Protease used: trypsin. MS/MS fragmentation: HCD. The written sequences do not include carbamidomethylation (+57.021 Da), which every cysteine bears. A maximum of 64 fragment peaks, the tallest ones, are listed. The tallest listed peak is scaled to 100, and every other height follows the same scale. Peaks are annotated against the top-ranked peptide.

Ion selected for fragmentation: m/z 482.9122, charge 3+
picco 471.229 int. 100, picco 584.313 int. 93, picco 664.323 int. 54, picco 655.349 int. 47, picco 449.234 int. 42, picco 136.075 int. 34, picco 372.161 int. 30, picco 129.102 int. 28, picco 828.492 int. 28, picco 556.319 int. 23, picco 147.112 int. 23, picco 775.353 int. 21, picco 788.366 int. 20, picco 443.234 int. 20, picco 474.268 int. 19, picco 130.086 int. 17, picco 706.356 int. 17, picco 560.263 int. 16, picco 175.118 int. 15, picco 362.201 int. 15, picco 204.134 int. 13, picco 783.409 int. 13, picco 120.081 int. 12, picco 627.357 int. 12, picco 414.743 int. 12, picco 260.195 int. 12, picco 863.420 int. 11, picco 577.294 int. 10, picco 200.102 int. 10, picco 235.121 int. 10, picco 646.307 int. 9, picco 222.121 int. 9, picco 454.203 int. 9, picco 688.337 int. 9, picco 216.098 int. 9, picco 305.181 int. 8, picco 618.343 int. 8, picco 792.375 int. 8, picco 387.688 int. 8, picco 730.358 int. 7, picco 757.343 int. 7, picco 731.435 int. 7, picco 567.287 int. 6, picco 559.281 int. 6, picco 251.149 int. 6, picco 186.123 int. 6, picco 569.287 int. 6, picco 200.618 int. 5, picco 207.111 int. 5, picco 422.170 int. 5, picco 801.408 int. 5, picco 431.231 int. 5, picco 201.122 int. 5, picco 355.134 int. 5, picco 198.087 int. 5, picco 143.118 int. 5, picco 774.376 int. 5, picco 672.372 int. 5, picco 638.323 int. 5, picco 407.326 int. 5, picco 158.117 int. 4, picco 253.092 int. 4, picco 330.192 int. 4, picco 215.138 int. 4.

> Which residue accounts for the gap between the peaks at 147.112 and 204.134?
Gap: 57.022 | Match: glycine (G) | Residue mass: 57.021

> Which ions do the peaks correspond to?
[(147.112, "y1+"), (204.134, "y2+"), (305.181, "y3+"), (362.201, "y4+"), (449.234, "y5+"), (577.294, "y6+"), (664.323, "y7+"), (792.375, "y8+"), (863.420, "y9+"), (372.161, "b3+"), (471.229, "b4+"), (584.313, "b5+"), (655.349, "b6+"), (783.409, "b7+"), (129.102, "y1-H2O+"), (130.086, "y1-NH3+"), (186.123, "y2-H2O+"), (559.281, "y6-H2O+"), (560.263, "y6-NH3+"), (646.307, "y7-H2O+"), (774.376, "y8-H2O+"), (775.353, "y8-NH3+"), (387.688, "y8-H2O++"), (355.134, "b3-NH3+"), (454.203, "b4-NH3+"), (567.287, "b5-NH3+"), (638.323, "b6-NH3+"), (443.234, "a4+"), (556.319, "a5+"), (627.357, "a6+"), (198.087, "internal QS-H2O"), (200.102, "internal AQ"), (216.098, "internal QS")]

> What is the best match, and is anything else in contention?
(carb)-GRDVIAQSQSGTGK
Assignment confidence: near certain
Other candidates: -

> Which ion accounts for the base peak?
m/z 471.229 is identified as b4+, representing the first 4 residues (GRDV), charge 1+.

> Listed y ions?
y1, y2, y3, y4, y5, y6, y7, y8 and y9.